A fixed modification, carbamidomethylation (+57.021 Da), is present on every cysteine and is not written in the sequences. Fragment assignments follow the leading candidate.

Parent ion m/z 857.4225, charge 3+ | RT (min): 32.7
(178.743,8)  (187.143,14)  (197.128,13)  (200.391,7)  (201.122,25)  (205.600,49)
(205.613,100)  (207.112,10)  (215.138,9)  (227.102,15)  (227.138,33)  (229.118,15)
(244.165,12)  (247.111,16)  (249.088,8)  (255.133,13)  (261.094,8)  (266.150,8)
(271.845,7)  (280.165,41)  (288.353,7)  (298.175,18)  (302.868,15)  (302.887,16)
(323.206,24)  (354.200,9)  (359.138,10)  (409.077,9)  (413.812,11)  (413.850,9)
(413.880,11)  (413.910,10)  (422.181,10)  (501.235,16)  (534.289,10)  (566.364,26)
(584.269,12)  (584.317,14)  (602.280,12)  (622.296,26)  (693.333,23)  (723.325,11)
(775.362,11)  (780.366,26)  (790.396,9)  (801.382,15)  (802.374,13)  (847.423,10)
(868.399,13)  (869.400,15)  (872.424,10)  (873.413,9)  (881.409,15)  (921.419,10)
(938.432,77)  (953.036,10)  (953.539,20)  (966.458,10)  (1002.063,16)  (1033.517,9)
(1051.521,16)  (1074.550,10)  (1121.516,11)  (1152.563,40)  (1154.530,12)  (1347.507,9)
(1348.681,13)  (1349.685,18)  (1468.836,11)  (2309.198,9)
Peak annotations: 422.181 y3 +SCR; 622.296 y5 +SI; 693.333 y6 +A; 780.366 y7 +S; 881.409 y8 +T; 938.432 y9 +G; 1051.521 y10 +L; 1152.563 y11 +T; 1348.681 y13 +PV; 229.118 b2 +DI; 775.362 b7; 201.122 a2; 280.165 internal PVT-H2O; 298.175 internal PVT; 1349.685 y13 isotope
Sequence: DIVM[Oxidation]TQAVFSNPVTLGTSASISCR (90%)
Chemical formula: C108H180N30O38S2
Share of listed intensity explained: 32%
Cleavages seen: 11 of 23
Protein match: Ig kappa chain V-II region 17S29.1 (P03976)
Location: 1-24
Taxon: Mus musculus
Precursor neutral mass: 2569.246 Da

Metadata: The sample was sourced from Mus musculus. Enzymatic digestion was performed using trypsin. Instrument and fragmentation method: Q Exactive, HCD.